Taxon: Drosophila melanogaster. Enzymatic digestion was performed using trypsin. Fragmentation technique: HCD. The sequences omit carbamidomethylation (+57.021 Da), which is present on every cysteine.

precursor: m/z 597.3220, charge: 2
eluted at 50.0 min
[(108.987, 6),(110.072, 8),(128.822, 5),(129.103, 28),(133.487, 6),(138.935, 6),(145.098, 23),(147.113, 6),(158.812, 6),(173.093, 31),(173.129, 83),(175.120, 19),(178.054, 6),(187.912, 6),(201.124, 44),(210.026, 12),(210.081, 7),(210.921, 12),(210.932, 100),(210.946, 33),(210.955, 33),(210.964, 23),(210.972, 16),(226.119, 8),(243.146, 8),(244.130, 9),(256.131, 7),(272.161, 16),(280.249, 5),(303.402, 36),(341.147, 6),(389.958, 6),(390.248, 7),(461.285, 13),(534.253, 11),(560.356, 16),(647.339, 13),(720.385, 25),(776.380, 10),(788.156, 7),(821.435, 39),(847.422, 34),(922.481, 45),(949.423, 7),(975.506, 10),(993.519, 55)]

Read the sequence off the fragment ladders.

Precursor record: m/z 597.3220 | charge 2+ | neutral mass 1192.629 Da.

y ladder, starting at 19.018 for water plus a proton, read from the C-terminus:
y1 175.120: +156.102 = R
y3 390.248: +215.128 = perhaps K + S (order unknown)
y4 461.285: +71.037 = A
y5 560.356: +99.071 = V
y6 720.385: +160.029 = C(+57.02)
y7 821.435: +101.050 = T
y8 922.481: +101.046 = T
y9 993.519: +71.038 = A
Last y ion to MH+: 200.12 = perhaps L/I + S, or T + V (order unknown)

The b series goes from the N-terminus, and its starting value is a proton (1.007):
b2 201.124: +200.117 = perhaps L/I + S, or T + V (order unknown)
b3 272.161: +71.037 = A

Together the steps give [200.117 Da]ATTCVA[215.128 Da]R, with each open stretch written as its mass.

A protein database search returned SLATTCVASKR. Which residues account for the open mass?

200.117 = SL (calculated 200.116)
215.128 = SK (calculated 215.127)
Whole peptide: calculated 1192.623 Da, measured 1192.629.

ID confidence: 99%
Matched peaks: 145.098 (AT-CO internal), 173.093 (AT internal), 173.129 (a2), 175.120 (y1), 201.124 (b2), 272.161 (b3), 390.248 (y3), 461.285 (y4), 560.356 (y5), 720.385 (y6), 821.435 (y7), 922.481 (y8), 975.506 (y9-H2O), 993.519 (y9)